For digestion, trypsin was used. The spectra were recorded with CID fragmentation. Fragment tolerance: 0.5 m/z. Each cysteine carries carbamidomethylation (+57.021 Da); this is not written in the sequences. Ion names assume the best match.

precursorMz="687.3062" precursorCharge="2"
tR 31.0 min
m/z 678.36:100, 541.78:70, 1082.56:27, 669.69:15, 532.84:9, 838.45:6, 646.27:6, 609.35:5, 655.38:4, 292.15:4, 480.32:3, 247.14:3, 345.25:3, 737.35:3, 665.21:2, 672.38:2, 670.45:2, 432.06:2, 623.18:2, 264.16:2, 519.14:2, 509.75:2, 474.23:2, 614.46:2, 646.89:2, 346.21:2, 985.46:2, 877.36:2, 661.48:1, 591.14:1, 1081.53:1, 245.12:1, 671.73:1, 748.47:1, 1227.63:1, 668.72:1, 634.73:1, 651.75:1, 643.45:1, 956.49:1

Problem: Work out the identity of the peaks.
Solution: 480.32 = y4, 838.45 = y7 +TQE, 1082.56 = y9 +PM[+15.9949], 541.78 = y9^2+, 292.15 = b2 +QY, 532.84 = y9-H2O^2+, 519.14 = b4-NH3, 1081.53 = b9-NH3, 264.16 = a2, 678.36 = prec-H2O^2+

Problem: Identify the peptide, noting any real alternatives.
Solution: QYPM[+15.9949]TQEGFEK, 99%

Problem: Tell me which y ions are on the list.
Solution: y4, y7 and y9.

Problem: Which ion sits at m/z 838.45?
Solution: m/z 838.45 corresponds to y7, i.e. the last 7 residues (TQEGFEK), charge 1+.

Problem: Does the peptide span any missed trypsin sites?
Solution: Zero missed sites.

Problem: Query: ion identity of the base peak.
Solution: For m/z 678.36, the assignment is prec-H2O^2+: the whole peptide after loss of water.